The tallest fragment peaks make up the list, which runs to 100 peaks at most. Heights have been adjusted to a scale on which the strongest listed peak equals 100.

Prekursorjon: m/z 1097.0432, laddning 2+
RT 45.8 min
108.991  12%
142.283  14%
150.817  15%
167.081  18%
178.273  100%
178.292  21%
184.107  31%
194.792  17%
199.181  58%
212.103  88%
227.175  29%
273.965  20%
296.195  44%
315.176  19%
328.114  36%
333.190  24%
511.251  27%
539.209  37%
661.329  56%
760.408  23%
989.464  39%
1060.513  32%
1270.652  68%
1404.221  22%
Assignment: LLSAPNPDDPLANDVAEQWK
Match probability: 90%
Runners-up: none found
Calculated mass: 2192.0750 Da
Mass error: -1.4 ppm
Explained intensity: 70%
Backbone bonds with an ion: 7 of 19
Organism: Homo sapiens
Neutral mass: 2192.072 Da
Stretches of unproven order: S3-D9, P10-L11, N13-D14, A16-Q18, W19-K20
Peak labels:
184.107,int. PN-28
199.181,a2
212.103,int. PN
227.175,b2
296.195,b3-18
328.114,int. PDD
333.190,y2
511.251,int. PLAND
539.209,int. PNPDD
661.329,y5
760.408,y6
989.464,y8
1060.513,y9
1270.652,y11

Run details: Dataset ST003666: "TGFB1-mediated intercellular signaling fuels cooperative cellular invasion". Organism(s): Homo sapiens. Sample details: material: conditioned medium; strain: leader subpopulation. Protein cleavage by trypsin. Acquisition: HCD on Thermo Orbitrap Fusion Lumos Tribrid.